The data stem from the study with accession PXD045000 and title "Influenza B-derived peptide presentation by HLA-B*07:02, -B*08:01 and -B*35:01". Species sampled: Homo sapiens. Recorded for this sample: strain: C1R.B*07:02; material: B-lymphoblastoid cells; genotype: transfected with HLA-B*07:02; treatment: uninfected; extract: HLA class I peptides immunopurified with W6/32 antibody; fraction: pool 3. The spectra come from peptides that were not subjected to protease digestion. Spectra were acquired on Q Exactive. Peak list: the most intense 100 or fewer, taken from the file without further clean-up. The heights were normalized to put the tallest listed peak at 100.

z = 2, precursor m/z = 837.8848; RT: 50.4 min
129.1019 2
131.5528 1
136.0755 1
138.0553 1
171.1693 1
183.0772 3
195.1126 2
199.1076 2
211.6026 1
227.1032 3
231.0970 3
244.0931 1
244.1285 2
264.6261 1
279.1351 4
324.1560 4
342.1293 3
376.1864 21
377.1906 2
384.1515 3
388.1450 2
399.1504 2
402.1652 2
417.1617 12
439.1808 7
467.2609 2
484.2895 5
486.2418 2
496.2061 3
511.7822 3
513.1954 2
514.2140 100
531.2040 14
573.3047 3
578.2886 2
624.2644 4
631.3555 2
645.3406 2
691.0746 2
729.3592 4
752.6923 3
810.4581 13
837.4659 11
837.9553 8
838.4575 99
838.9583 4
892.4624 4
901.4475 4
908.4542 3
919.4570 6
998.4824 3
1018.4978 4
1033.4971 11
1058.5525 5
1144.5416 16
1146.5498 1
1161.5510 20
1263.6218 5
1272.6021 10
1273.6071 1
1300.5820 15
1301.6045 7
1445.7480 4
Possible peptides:
1. (+42.01)-TGSNEFKLNQPPEDG (fairly confident, 90%)
Mods: acetylation on the N-terminus; Chemical formula: C71H107N19O28; Error: +1.0 ppm; Share of listed intensity explained: 43%; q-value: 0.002; Source protein: Mitotic checkpoint protein BUB3 (BUB3, O43684); Residues: 2-16; Organism: Homo sapiens; Precursor neutral mass: 1673.755 Da
Marked peaks:
- y5, 514.2140
- b10, 1161.5510
- b5, 531.2040
- y4, 417.1617
- b9, 1033.4971
- int. PPED, 439.1808
- b8, 919.4570
- int. KLNQ, 484.2895
- int. PPE, 324.1560
- b8-18, 901.4475
- y6-18, 624.2644
- int. PED, 342.1293
- b4-18, 384.1515
- int. PE, 227.1032
- b2-18, 183.0772
- y5-18, 496.2061
- int. PP, 195.1126
- b4, 402.1652
- y4-18, 399.1504
- b5-18, 513.1954
- int. PE-28, 199.1076
- int. GSNE, 388.1450
- int. NE, 244.0931